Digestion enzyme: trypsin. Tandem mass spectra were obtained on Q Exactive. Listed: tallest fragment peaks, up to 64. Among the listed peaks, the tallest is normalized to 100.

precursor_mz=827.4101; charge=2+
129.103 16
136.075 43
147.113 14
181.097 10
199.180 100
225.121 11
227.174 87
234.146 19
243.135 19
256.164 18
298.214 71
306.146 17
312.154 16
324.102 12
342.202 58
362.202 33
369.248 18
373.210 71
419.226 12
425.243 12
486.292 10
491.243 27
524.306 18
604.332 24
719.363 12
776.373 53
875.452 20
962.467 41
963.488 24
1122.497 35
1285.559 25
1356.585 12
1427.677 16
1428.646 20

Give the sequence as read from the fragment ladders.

The precursor appears at m/z 827.4101 with charge 2+; its neutral mass is 1652.806 Da.

y series, read from the C-terminus, beginning at water plus a proton (19.018):
y1 147.113: +128.095 = K
y2 234.146: +87.033 = S
y? 362.202: +128.056 = a gap that fits Q, or A + G (order open)
y? 491.243: +129.041 = E
y? 604.332: +113.089 = L/I
y? 719.363: +115.031 = D
y? 776.373: +57.010 = G
y? 875.452: +99.079 = V
y? 962.467: +87.015 = S
y? 1122.497: +160.030 = C(+57.02)
y? 1285.559: +163.062 = Y
y? 1356.585: +71.026 = A
Final y -> MH+: 297.23 = a stretch that the mass alone does not identify

Take a proton (1.007) as the start and read the b series from the N-terminus:
b2 227.174: +226.167 = maybe L/I + L/I
b3 298.214: +71.040 = A
b4 369.248: +71.034 = A

Combined: [gap 226.167]AAYC[Carbamidomethyl]SVGDLE[gap 128.056]SK. These steps give only the mass of each gap. L stands for leucine or isoleucine, which have the same mass.

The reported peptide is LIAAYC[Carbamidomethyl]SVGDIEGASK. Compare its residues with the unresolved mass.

Gap 226.167 -> LI (226.168)
Gap 128.056 -> GA (128.059)
Its calculated mass is 1652.808 Da, and the precursor gives 1652.806.

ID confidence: very strong, 99%
Peak labels: 147.113 y_1 +K, 234.146 y_2 +S, 362.202 y_4 +GA, 491.243 y_5 +E, 604.332 y_6 +I, 719.363 y_7 +D, 776.373 y_8 +G, 875.452 y_9 +V, 962.467 y_10 +S, 1122.497 y_11 +C[Carbamidomethyl], 1285.559 y_12 +Y, 1356.585 y_13 +A, 227.174 b_2 +LI, 298.214 b_3 +A, 369.248 b_4 +A, 129.103 y_1-18, 199.180 a_2, 225.121 internal IE-18, 243.135 internal IE, 256.164 internal IAA, 306.146 internal AAY, 324.102 internal YC[Carbamidomethyl], 419.226 internal IAAY, 136.075 Imm-Y